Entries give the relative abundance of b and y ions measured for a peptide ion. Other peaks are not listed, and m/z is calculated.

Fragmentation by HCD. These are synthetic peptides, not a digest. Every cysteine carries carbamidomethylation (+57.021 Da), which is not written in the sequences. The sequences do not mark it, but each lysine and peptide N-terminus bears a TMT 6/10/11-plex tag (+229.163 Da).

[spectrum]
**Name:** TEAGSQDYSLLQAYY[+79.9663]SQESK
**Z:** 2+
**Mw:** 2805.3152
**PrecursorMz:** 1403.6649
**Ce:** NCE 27
mz	INTENSITY	annotation
331.218	8.0	b1
376.276	26.0	y1
460.260	25.0	b2
463.308	38.0	y2
531.298	22.0	b3
588.319	10.0	b4
592.350	12.0	y3
675.351	11.0	b5
720.409	9.0	y4
803.410	18.0	b6
807.441	28.0	y5
918.437	100.0	b7
1050.471	27.0	y6
1081.500	27.0	b8
1168.532	19.0	b9
1213.534	30.0	y7
1281.616	29.0	b10
1284.571	38.0	y8
1412.630	15.0	y9
1522.759	23.0	b12
1525.714	18.0	y10
1593.796	18.0	b13
1638.798	7.0	y11
1725.830	9.0	y12
1756.859	12.0	b14
1888.893	25.0	y13

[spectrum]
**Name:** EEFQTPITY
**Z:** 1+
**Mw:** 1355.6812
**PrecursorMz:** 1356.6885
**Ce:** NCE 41
mz	INTENSITY	annotation
182.081	3.0	y1
283.129	4.0	y2
359.213	48.0	b1
488.255	100.0	b2
635.324	45.0	b3
763.382	37.0	b4
864.430	3.0	b5

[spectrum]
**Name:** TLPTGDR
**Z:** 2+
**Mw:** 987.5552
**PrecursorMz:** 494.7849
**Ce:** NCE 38
mz	INTENSITY	annotation
175.119	100.0	y1
331.218	37.0	b1
347.167	2.0	y3
444.302	64.0	b2
545.268	28.0	y5
642.402	13.0	b4
658.352	17.0	y6
699.424	6.0	b5
814.451	38.0	b6

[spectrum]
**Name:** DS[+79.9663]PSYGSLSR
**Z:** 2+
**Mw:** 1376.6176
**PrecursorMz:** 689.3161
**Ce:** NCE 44
mz	INTENSITY	annotation
175.119	82.0	y1
262.151	15.0	y2
345.197	100.0	b1
375.235	8.0	y3
462.267	6.0	y4
512.195	7.0	b2
519.289	14.0	y5
682.352	11.0	y6
769.384	5.0	y7
866.437	45.0	y8